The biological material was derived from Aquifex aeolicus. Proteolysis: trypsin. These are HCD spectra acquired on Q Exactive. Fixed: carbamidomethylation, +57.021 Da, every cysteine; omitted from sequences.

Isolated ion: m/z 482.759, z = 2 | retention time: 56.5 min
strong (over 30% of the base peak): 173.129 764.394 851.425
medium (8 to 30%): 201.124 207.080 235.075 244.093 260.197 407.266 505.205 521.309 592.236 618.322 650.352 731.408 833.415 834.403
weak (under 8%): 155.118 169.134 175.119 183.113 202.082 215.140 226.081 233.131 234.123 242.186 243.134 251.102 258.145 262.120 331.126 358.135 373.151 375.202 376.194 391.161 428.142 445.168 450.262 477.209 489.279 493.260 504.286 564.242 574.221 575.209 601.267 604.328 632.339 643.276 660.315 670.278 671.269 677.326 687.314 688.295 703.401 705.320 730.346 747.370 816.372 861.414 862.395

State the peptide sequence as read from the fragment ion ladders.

The precursor has m/z 482.759 and charge 2+, which gives a neutral mass of 963.503 Da.

y series, read from the C-terminus, starting from water plus a proton (19.018):
y2 260.197: +241.179 = a gap that may be K + L/I (this step gives no order)
y3 407.266: +147.069 = F
y4 521.309: +114.043 = N
y5 650.352: +129.043 = E
y6 764.394: +114.042 = N
y7 851.425: +87.031 = S
MH+ - last y ion: 113.09 = L/I

b-ion ladder, read starting at the N-terminus, from a single proton (1.007):
b2 201.124: +200.117 = a gap that may be L/I + S, or T + V (this step gives no order)
b 705.320: +504.196 = a stretch of undetermined residues
Final b -> MH+ less water: 241.18 = a gap that may be K + L/I (this step gives no order)

Putting the steps together: LSNENF[241.179 Da]. This is not a full sequence. I and L are not distinguished.

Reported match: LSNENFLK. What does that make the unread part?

The gap of 241.179 is LK, calculated 241.179.
Whole peptide: calculated 963.503 Da, measured 963.503.

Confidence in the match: very high, 99%
Peaks accounted for: y(2) (260.197), y(3) (407.266), y(4) (521.309), y(5) (650.352), y(6) (764.394), y(7) (851.425), b(2) (201.124), b(6) (705.320), y(2)-H2O (242.186), y(4)-NH3 (504.286), y(5)-H2O (632.339), y(6)-NH3 (747.370), y(7)-H2O (833.415), y(7)-NH3 (834.403), b(2)-H2O (183.113), b(6)-H2O (687.314), b(6)-NH3 (688.295), a(2) (173.129), a(6) (677.326), internal SN (202.082), internal NE-H2O (226.081), internal NF-CO (234.123), internal NE (244.093), internal NF (262.120), internal SNE (331.126), internal NEN (358.135), internal ENF-H2O (373.151), internal NFL (375.202), internal ENF (391.161), internal SNEN (445.168), internal NENF (505.205)